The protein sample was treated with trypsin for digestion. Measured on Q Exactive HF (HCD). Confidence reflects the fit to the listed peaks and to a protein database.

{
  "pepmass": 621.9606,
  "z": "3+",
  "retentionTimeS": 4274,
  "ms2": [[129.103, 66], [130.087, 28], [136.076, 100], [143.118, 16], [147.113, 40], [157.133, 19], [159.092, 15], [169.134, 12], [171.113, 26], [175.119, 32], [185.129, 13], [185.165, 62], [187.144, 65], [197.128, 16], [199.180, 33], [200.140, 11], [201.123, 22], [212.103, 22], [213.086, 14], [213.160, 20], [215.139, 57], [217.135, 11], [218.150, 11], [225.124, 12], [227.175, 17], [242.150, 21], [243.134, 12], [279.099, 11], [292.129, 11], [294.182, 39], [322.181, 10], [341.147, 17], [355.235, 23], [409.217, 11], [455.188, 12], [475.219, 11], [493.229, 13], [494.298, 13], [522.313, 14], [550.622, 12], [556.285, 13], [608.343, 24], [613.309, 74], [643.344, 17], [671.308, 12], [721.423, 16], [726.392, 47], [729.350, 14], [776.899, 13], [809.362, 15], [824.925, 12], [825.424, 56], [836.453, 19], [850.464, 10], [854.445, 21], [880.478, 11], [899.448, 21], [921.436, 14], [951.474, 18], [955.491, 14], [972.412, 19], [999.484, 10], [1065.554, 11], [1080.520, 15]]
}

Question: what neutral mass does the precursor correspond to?
First m/z − 1.00728, then × 3: 1862.860 Da.

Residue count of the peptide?
15 residues in total.

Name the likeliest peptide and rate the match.
TLYDYQEDDLNSIFK (very strong, 99%)

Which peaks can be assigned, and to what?
y(1) (147.113) | y(2) (294.182) | y(4) (494.298) | y(5) (608.343) | y(6) (721.423) | y(7) (836.453) | y(8) (951.474) | y(9) (1080.520) | b(2) (215.139) | b(4) (493.229) | y(1)-H2O (129.103) | y(1)-NH3 (130.087) | b(2)-H2O (197.128) | b(4)-H2O (475.219) | a(2) (187.144) | immonium Y (136.076)

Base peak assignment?
The signal at m/z 136.076 is annotated immonium Y: the immonium ion of tyrosine.

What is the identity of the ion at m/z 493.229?
mz=493.229; ion=b(4); description=the first 4 residues (TLYD), charge 1+

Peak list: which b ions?
b2 and b4.